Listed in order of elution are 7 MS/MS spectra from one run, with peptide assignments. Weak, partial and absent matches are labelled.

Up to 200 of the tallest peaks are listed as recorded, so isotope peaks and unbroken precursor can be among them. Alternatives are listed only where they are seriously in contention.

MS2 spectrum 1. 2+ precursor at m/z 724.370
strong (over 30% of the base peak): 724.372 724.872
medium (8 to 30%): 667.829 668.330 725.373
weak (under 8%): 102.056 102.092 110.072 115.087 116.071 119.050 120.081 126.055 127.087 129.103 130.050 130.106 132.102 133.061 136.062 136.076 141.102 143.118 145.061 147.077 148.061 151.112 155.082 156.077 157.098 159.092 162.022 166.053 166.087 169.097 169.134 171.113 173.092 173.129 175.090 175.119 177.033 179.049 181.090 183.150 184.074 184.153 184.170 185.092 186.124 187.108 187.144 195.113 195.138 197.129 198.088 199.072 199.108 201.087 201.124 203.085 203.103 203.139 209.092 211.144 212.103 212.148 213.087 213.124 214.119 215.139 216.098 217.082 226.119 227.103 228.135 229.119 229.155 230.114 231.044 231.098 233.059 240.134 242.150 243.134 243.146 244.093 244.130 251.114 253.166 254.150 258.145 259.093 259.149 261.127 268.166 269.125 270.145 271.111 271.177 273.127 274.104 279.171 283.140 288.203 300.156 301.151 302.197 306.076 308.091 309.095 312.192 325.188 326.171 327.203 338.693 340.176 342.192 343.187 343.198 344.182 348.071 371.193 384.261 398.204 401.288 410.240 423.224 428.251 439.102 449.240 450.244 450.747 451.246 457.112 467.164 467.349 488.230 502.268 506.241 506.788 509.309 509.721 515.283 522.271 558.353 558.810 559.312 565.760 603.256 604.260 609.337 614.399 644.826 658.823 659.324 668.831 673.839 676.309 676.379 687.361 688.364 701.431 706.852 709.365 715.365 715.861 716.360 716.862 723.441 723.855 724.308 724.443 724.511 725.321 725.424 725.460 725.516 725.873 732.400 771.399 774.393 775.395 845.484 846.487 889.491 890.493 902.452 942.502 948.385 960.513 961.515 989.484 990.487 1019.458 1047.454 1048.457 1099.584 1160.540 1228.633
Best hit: AMERDGSSGGVIRL
Probability correct: 99%
Other candidates: none found
Modified residues: none
Backbone bonds with an ion: 10 of 13
Source protein: Proteasome subunit beta type-6 (Psmb6, Q60692)
Protein positions: 196-209
Precursor neutral mass: 1446.725 Da
Residues whose order the peaks leave open: A1-M2, G6-S7
Labelled peaks:
132.102 → y(1)+
288.203 → y(2)+
401.288 → y(3)+
614.399 → y(6)+
701.431 → y(7)+
845.484 → y(9)+
960.513 → y(10)+
558.810 → y(11)++
203.085 → b(2)+
488.230 → b(4)+
603.256 → b(5)+
948.385 → b(10)+
1047.454 → b(11)+
1160.540 → b(12)+
658.823 → b(13)++
271.177 → y(2)-NH3+
384.261 → y(3)-NH3+
942.502 → y(10)-H2O+
1099.584 → y(11)-NH3+
1228.633 → y(12)-NH3+
175.090 → a(2)+
1019.458 → a(11)+
715.365 → p-H2O++
724.372 → p++
102.056 → immonium E
559.312 → y(11)++ iso1
604.260 → b(5)+ iso1
659.324 → b(13)++ iso1
715.861 → p-H2O++ iso1
716.360 → p-H2O++ iso2
716.862 → p-H2O++ iso3
724.872 → p++ iso1
725.373 → p++ iso2
846.487 → y(9)+ iso1
961.515 → y(10)+ iso1
1048.457 → b(11)+ iso1

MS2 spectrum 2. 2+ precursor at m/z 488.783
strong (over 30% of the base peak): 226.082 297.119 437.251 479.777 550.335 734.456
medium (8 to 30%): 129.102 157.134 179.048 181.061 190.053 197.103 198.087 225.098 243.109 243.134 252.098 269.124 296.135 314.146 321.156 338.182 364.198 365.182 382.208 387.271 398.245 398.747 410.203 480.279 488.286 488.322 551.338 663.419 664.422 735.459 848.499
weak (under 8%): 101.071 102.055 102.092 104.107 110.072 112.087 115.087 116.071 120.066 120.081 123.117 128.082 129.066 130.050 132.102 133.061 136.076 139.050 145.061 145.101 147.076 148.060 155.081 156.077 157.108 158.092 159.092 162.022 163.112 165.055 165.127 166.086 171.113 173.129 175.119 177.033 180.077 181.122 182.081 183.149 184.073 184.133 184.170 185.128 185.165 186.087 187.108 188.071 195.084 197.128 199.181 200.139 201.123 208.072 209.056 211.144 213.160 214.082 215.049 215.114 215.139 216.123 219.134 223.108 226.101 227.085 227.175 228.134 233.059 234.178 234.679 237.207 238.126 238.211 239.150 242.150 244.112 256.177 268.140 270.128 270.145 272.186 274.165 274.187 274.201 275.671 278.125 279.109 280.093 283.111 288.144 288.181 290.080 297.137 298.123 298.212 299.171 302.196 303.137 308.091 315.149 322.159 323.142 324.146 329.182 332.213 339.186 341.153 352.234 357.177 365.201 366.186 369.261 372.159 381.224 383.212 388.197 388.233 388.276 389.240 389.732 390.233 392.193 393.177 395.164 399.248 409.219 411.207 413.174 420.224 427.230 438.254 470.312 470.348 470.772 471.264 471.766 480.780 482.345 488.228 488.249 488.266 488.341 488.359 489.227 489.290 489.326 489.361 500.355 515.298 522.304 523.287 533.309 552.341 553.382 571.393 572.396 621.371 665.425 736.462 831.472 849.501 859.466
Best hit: QNAILVRY
Probability correct: 45%
Other candidates: QNALIVRY, probability 45%
I/L variants: identical fragment masses.
Precursor neutral mass: 975.551 Da
Labelled peaks for the first candidate:
182.081 → y(1)+
338.182 → y(2)+
437.251 → y(3)+
550.335 → y(4)+
275.671 → y(4)++
663.419 → y(5)+
332.213 → y(5)++
734.456 → y(6)+
848.499 → y(7)+
243.109 → b(2)+
314.146 → b(3)+
427.230 → b(4)+
398.245 → b(7)++
321.156 → y(2)-NH3+
420.224 → y(3)-NH3+
533.309 → y(4)-NH3+
831.472 → y(7)-NH3+
225.098 → b(2)-H2O+
226.082 → b(2)-NH3+
296.135 → b(3)-H2O+
297.119 → b(3)-NH3+
409.219 → b(4)-H2O+
410.203 → b(4)-NH3+
522.304 → b(5)-H2O+
523.287 → b(5)-NH3+
621.371 → b(6)-H2O+
389.240 → b(7)-H2O++
389.732 → b(7)-NH3++
101.071 → a(1)+
215.114 → a(2)+
479.777 → p-H2O++
157.134 → internal AI-CO
158.092 → internal NA-CO
185.128 → internal AI
185.165 → internal LV-CO
186.087 → internal NA
199.181 → internal IL-CO
213.160 → internal LV
227.175 → internal IL
256.177 → internal VR
298.212 → internal AIL
299.171 → internal NAI
369.261 → internal LVR
482.345 → internal ILVR
112.087 → immonium R-NH3
136.076 → immonium Y
226.101 → b(2)-H2O+ iso1
227.085 → b(2)-NH3+ iso1
244.112 → b(2)+ iso1
297.137 → b(3)-H2O+ iso1
298.123 → b(3)-NH3+ iso1
315.149 → b(3)+ iso1
322.159 → y(2)-NH3+ iso1
339.186 → y(2)+ iso1
390.233 → b(7)-NH3++ iso1
398.747 → b(7)++ iso1
399.248 → b(7)++ iso2
411.207 → b(4)-NH3+ iso1
438.254 → y(3)+ iso1
480.279 → p-H2O++ iso1
480.780 → p-H2O++ iso2
551.338 → y(4)+ iso1
552.341 → y(4)+ iso2
664.422 → y(5)+ iso1
665.425 → y(5)+ iso2
735.459 → y(6)+ iso1
736.462 → y(6)+ iso2
849.501 → y(7)+ iso1

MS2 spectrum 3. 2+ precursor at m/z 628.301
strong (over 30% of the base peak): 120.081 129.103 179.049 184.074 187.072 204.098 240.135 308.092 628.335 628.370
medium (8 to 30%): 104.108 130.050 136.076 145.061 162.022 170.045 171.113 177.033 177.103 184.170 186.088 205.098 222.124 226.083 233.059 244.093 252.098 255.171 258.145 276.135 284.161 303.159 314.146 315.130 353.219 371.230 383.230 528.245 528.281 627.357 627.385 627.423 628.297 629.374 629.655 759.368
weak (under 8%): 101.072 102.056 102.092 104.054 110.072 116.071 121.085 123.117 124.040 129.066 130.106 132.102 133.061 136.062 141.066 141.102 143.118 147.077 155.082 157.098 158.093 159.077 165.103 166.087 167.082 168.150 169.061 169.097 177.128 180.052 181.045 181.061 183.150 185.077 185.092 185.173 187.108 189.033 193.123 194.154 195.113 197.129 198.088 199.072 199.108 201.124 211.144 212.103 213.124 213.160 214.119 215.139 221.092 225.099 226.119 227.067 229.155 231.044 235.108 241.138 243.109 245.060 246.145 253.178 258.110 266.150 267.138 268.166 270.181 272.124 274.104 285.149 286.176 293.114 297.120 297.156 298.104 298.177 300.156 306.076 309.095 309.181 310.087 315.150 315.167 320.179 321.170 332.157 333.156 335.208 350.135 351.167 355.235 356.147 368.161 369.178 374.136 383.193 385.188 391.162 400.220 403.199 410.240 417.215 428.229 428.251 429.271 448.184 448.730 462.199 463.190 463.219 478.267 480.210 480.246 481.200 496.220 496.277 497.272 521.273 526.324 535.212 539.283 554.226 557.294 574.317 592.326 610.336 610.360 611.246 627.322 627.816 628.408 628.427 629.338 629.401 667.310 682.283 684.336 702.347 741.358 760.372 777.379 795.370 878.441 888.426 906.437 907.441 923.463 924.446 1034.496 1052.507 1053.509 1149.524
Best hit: EKLGEYGFQNA
Probability correct: 99%
Other candidates: none found
Modified residues: none
Backbone bonds with an ion: 7 of 10
Precursor neutral mass: 1254.587 Da
Residues whose order the peaks leave open: E1-K2, Y6-G7, N10-A11
Labelled peaks:
204.098 → y(2)+
332.157 → y(3)+
258.145 → b(2)+
371.230 → b(3)+
428.251 → b(4)+
557.294 → b(5)+
777.379 → b(7)+
924.446 → b(8)+
1052.507 → b(9)+
186.088 → y(2)-H2O+
187.072 → y(2)-NH3+
314.146 → y(3)-H2O+
315.130 → y(3)-NH3+
462.199 → y(4)-NH3+
682.283 → y(6)-NH3+
240.135 → b(2)-H2O+
353.219 → b(3)-H2O+
410.240 → b(4)-H2O+
539.283 → b(5)-H2O+
702.347 → b(6)-H2O+
759.368 → b(7)-H2O+
906.437 → b(8)-H2O+
1034.496 → b(9)-H2O+
1149.524 → b(10)-NH3+
102.056 → a(1)+
300.156 → internal LGE
333.156 → internal GFQ
350.135 → internal GEY
368.161 → internal YGF
463.219 → internal LGEY
496.220 → internal YGFQ
101.072 → immonium Q
120.081 → immonium F
136.076 → immonium Y
121.085 → immonium F iso1
241.138 → b(2)-H2O+ iso1
315.150 → y(3)-H2O+ iso1
760.372 → b(7)-H2O+ iso1
907.441 → b(8)-H2O+ iso1
1053.509 → b(9)+ iso1

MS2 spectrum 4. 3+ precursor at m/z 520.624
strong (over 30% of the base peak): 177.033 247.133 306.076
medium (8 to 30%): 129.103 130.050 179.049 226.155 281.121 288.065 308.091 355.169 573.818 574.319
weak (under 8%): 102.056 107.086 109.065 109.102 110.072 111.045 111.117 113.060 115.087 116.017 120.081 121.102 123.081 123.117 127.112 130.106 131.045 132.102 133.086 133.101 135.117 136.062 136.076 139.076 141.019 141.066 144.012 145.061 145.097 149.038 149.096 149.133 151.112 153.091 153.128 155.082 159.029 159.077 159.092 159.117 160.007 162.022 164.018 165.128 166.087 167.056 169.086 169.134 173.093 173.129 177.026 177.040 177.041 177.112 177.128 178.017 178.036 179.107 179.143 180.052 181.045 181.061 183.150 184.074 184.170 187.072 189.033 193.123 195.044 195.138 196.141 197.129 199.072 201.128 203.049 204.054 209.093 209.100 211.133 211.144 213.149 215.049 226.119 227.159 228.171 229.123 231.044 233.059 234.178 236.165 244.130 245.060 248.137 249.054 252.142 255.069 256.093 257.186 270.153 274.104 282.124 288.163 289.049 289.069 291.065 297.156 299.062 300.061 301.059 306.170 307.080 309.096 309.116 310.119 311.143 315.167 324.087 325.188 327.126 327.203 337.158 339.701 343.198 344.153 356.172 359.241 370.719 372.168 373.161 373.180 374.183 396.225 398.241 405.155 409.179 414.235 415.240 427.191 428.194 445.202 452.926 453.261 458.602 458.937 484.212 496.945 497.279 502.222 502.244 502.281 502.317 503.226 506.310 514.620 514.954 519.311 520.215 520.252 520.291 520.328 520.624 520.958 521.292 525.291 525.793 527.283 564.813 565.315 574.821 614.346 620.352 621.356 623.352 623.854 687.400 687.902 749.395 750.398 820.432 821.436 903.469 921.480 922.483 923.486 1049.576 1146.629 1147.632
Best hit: ADKVPKTAENFRAL
Probability correct: 90%
Other candidates: none found
Modified residues: none
Backbone bonds with an ion: 12 of 13
Source protein: Peptidyl-prolyl cis-trans isomerase A (Ppia, P17742)
Protein positions: 26-39
Precursor neutral mass: 1558.850 Da
Residues whose order the peaks leave open: R12-A13
Labelled peaks:
132.102 → y(1)+
359.241 → y(3)+
506.310 → y(4)+
620.352 → y(5)+
749.395 → y(6)+
820.432 → y(7)+
921.480 → y(8)+
1049.576 → y(9)+
525.291 → y(9)++
1146.629 → y(10)+
573.818 → y(10)++
623.352 → y(11)++
687.400 → y(12)++
458.602 → y(12)+++
496.945 → y(13)+++
187.072 → b(2)+
315.167 → b(3)+
414.235 → b(4)+
370.719 → b(7)++
903.469 → y(8)-H2O+
564.813 → y(10)-H2O++
614.346 → y(11)-H2O++
297.156 → b(3)-H2O+
396.225 → b(4)-H2O+
159.077 → a(2)+
514.620 → p-H2O+++
520.624 → p+++
102.056 → immonium E
120.081 → immonium F
415.240 → b(4)+ iso1
458.937 → y(12)+++ iso1
497.279 → y(13)+++ iso1
514.954 → p-H2O+++ iso1
520.958 → p+++ iso1
521.292 → p+++ iso2
525.793 → y(9)++ iso1
565.315 → y(10)-H2O++ iso1
574.319 → y(10)++ iso1
574.821 → y(10)++ iso2
621.356 → y(5)+ iso1
623.854 → y(11)++ iso1
687.902 → y(12)++ iso1
750.398 → y(6)+ iso1
821.436 → y(7)+ iso1
922.483 → y(8)+ iso1
923.486 → y(8)+ iso2
1147.632 → y(10)+ iso1

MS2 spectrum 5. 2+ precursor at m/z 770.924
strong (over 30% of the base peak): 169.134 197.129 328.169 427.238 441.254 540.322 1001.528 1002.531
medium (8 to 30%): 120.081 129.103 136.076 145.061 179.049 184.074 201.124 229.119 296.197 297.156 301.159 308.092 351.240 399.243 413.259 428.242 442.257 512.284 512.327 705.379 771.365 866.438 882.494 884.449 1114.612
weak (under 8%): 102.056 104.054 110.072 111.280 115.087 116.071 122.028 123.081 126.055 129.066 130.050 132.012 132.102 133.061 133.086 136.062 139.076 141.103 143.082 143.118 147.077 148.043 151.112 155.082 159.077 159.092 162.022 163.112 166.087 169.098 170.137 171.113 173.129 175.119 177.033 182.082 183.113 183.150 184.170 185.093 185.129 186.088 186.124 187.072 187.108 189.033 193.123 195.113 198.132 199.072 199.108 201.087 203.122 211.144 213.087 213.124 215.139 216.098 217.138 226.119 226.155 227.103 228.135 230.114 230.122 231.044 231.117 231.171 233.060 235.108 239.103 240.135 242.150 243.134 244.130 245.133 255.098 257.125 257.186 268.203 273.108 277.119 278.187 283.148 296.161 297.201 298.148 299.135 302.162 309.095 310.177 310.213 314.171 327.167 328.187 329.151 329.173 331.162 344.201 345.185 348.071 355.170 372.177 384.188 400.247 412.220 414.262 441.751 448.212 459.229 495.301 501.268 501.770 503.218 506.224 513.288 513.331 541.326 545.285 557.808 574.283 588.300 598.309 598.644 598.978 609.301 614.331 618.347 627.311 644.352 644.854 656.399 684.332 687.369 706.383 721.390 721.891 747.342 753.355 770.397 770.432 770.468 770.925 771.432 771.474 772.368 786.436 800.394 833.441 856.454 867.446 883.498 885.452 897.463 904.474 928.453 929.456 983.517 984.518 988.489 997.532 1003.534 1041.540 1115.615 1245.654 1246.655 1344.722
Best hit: VPVMIPAQSKDGSIV
Probability correct: 99%
Other candidates: none found
Modified residues: none
Backbone bonds with an ion: 10 of 14
Source protein: Coxsackievirus and adenovirus receptor homolog (Cxadr, P97792)
Protein positions: 351-365
Precursor neutral mass: 1539.833 Da
Residues whose order the peaks leave open: K10-S13, I14-V15
Labelled peaks:
231.171 → y(2)+
618.347 → y(6)+
705.379 → y(7)+
833.441 → y(8)+
904.474 → y(9)+
1001.528 → y(10)+
501.268 → y(10)++
1114.612 → y(11)+
557.808 → y(11)++
1245.654 → y(12)+
1344.722 → y(13)+
721.390 → y(14)++
197.129 → b(2)+
296.197 → b(3)+
427.238 → b(4)+
540.322 → b(5)+
687.369 → y(7)-H2O+
983.517 → y(10)-H2O+
614.331 → y(12)-H2O++
278.187 → b(3)-H2O+
169.134 → a(2)+
268.203 → a(3)+
399.243 → a(4)+
512.327 → a(5)+
770.925 → p++
297.156 → internal PAQ
328.169 → internal PVM
331.162 → internal SKD
344.201 → internal VMI
384.188 → internal PAQS
441.254 → internal PVMI
512.284 → internal PAQSK
627.311 → internal PAQSKD
104.054 → immonium M
170.137 → a(2)+ iso1
198.132 → b(2)+ iso1
297.201 → b(3)+ iso1
329.173 → internal PVM iso1
400.247 → a(4)+ iso1
428.242 → b(4)+ iso1
442.257 → internal PVMI iso1
501.770 → y(10)++ iso1
513.288 → internal PAQSK iso1
513.331 → a(5)+ iso1
541.326 → b(5)+ iso1
706.383 → y(7)+ iso1
721.891 → y(14)++ iso1
771.432 → p++ iso1
984.518 → y(10)-H2O+ iso1
1002.531 → y(10)+ iso1
1003.534 → y(10)+ iso2
1115.615 → y(11)+ iso1
1246.655 → y(12)+ iso1

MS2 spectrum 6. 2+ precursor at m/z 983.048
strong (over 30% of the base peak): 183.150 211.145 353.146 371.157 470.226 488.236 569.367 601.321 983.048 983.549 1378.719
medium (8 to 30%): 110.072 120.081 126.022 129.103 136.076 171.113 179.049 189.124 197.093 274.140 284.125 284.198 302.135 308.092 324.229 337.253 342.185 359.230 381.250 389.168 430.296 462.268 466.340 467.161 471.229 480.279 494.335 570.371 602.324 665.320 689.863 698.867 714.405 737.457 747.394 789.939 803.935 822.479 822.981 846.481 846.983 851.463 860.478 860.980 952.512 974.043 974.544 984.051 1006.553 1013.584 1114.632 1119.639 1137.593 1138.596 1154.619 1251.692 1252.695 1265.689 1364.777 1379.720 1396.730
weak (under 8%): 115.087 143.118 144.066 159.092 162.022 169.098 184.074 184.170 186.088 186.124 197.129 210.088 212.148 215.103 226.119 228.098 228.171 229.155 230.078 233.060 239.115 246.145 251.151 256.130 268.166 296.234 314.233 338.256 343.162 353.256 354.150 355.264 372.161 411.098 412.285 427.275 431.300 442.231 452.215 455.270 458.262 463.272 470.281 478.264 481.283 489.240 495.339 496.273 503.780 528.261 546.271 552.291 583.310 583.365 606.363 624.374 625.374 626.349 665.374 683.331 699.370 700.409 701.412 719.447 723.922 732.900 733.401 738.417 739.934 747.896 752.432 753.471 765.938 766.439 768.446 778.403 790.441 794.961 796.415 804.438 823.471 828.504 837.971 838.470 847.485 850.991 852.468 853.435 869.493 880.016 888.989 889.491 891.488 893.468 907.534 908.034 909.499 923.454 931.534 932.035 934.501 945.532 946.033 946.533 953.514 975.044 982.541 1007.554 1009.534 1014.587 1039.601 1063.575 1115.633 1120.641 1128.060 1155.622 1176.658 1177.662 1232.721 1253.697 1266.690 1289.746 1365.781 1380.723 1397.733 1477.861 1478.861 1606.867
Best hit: (ac)-TASSVLLHTGQKMPLIGLG
Probability correct: 99%
Other candidates: none found
Modified residues: acetylation on the N-terminus
Backbone bonds with an ion: 18 of 18
Precursor neutral mass: 1964.081 Da
Residues whose order the peaks leave open: none
Labelled peaks:
189.124 → y(2)+
246.145 → y(3)+
359.230 → y(4)+
569.367 → y(6)+
700.409 → y(7)+
828.504 → y(8)+
1013.584 → y(10)+
1114.632 → y(11)+
1251.692 → y(12)+
626.349 → y(12)++
1364.777 → y(13)+
1477.861 → y(14)+
144.066 → b(1)+
215.103 → b(2)+
302.135 → b(3)+
389.168 → b(4)+
488.236 → b(5)+
601.321 → b(6)+
714.405 → b(7)+
851.463 → b(8)+
952.512 → b(9)+
1009.534 → b(10)+
1137.593 → b(11)+
1265.689 → b(12)+
1396.730 → b(13)+
698.867 → b(13)++
747.394 → b(14)++
1606.867 → b(15)+
803.935 → b(15)++
860.478 → b(16)++
888.989 → b(17)++
945.532 → b(18)++
171.113 → y(2)-H2O+
823.471 → y(16)-H2O++
197.093 → b(2)-H2O+
284.125 → b(3)-H2O+
371.157 → b(4)-H2O+
470.226 → b(5)-H2O+
583.310 → b(6)-H2O+
934.501 → b(9)-H2O+
1378.719 → b(13)-H2O+
689.863 → b(13)-H2O++
274.140 → a(3)+
974.043 → p-H2O++
983.048 → p++
183.150 → internal PL-CO
186.088 → internal GQ
211.145 → internal PL
239.115 → internal HT
251.151 → internal LH
284.198 → internal LIG
324.229 → internal PLI
342.185 → internal MPL
381.250 → internal PLIG
455.270 → internal MPLI
470.281 → internal KMPL
494.335 → internal PLIGL
110.072 → immonium H
212.148 → internal PL iso1
372.161 → b(4)-H2O+ iso1
471.229 → b(5)-H2O+ iso1
489.240 → b(5)+ iso1
495.339 → internal PLIGL iso1
570.371 → y(6)+ iso1
602.324 → b(6)+ iso1
699.370 → b(13)++ iso1
701.412 → y(7)+ iso1
747.896 → b(14)++ iso1
804.438 → b(15)++ iso1
852.468 → b(8)+ iso1
860.980 → b(16)++ iso1
889.491 → b(17)++ iso1
946.033 → b(18)++ iso1
946.533 → b(18)++ iso2
953.514 → b(9)+ iso1
974.544 → p-H2O++ iso1
975.044 → p-H2O++ iso2
983.549 → p++ iso1
984.051 → p++ iso2
1014.587 → y(10)+ iso1
1115.633 → y(11)+ iso1
1138.596 → b(11)+ iso1
1252.695 → y(12)+ iso1
1253.697 → y(12)+ iso2
1266.690 → b(12)+ iso1
1365.781 → y(13)+ iso1
1379.720 → b(13)-H2O+ iso1
1380.723 → b(13)-H2O+ iso2
1397.733 → b(13)+ iso1
1478.861 → y(14)+ iso1

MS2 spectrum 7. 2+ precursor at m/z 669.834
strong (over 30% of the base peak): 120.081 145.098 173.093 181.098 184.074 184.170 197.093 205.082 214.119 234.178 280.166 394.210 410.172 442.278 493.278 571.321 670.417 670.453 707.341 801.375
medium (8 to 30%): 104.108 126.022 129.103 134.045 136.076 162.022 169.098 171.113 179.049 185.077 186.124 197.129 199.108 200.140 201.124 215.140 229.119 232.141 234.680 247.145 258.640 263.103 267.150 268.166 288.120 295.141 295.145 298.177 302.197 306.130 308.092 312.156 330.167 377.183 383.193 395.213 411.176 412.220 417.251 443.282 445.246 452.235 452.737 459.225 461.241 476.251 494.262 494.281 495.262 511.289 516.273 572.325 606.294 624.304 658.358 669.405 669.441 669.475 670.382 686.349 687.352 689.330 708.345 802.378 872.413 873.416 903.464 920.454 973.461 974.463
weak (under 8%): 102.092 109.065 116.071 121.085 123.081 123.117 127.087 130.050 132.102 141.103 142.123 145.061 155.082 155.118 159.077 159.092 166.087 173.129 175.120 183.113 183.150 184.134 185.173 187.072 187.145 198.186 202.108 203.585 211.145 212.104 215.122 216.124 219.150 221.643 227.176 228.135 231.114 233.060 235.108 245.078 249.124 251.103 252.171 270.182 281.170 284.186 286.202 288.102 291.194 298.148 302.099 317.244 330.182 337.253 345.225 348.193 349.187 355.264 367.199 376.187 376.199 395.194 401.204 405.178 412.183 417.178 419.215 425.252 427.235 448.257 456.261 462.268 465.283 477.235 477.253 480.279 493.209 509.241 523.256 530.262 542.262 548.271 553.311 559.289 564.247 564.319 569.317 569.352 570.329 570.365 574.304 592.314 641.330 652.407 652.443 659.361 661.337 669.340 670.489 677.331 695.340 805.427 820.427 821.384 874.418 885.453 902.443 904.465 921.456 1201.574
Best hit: VNPTVFFDITAD
Probability correct: 99%
Other candidates: none found
Modified residues: none
Backbone bonds with an ion: 9 of 11
Source protein: Peptidyl-prolyl cis-trans isomerase A (Ppia, P17742)
Protein positions: 2-13
Precursor neutral mass: 1337.653 Da
Residues whose order the peaks leave open: V1-N2, P3-T4
Labelled peaks:
134.045 → y(1)+
205.082 → y(2)+
306.130 → y(3)+
419.215 → y(4)+
214.119 → b(2)+
412.220 → b(4)+
511.289 → b(5)+
658.358 → b(6)+
805.427 → b(7)+
920.454 → b(8)+
187.072 → y(2)-H2O+
288.120 → y(3)-H2O+
401.204 → y(4)-H2O+
197.093 → b(2)-NH3+
394.210 → b(4)-H2O+
395.194 → b(4)-NH3+
493.278 → b(5)-H2O+
494.262 → b(5)-NH3+
641.330 → b(6)-NH3+
902.443 → b(8)-H2O+
186.124 → a(2)+
280.166 → internal PTV-H2O
298.177 → internal PTV
312.156 → internal DIT-H2O
330.167 → internal DIT
330.182 → internal TVF-H2O
348.193 → internal TVF
376.187 → internal FDI
410.172 → internal FFD
445.246 → internal PTVF
477.235 → internal FDIT
495.262 → internal TVFF
509.241 → internal VFFD
523.256 → internal FFDI
592.314 → internal PTVFF
707.341 → internal PTVFFD
120.081 → immonium F
121.085 → immonium F iso1
215.122 → b(2)+ iso1
281.170 → internal PTV-H2O iso1
395.213 → b(4)-H2O+ iso1
411.176 → internal FFD iso1
412.183 → internal FFD iso2
494.281 → b(5)-H2O+ iso1
659.361 → b(6)+ iso1
708.345 → internal PTVFFD iso1
921.456 → b(8)+ iso1

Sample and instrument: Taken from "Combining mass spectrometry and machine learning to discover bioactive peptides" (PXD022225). In terms of species, the sample is from Mus musculus. The analysis was done without digesting the sample with a protease. Fragmentation was carried out by HCD.